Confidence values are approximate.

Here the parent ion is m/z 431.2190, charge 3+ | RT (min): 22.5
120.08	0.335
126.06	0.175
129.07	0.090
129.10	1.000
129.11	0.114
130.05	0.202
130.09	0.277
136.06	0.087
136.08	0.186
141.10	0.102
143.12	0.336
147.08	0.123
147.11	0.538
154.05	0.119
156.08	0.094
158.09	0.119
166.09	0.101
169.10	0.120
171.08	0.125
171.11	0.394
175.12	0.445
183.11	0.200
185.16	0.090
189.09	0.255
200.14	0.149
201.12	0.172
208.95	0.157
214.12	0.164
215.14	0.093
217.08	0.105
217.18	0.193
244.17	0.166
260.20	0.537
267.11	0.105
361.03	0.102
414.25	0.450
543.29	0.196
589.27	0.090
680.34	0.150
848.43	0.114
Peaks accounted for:
129.11 → immonium R
158.09 → y_1-17
175.12 → y_1
189.09 → a_2
217.08 → b_2
414.25 → y_4
543.29 → y_5
680.34 → y_6
848.43 → y_8
Proposed peptide: SEQVPAHEPAAR - 99%
Molecular formula: C54H86N18O19
Calculated monoisotopic mass: 1290.6317 Da
Backbone bonds with an ion: 6 of 11
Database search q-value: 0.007
Observed mass: 1290.635 Da
Residues the ladder does not order: S1-E2, Q3-V4, P5-A6, P9-A11

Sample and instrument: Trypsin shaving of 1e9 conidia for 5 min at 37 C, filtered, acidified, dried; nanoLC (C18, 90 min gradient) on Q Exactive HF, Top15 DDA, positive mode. Digest: trypsin. Tandem mass spectra were obtained on Q Exactive HF.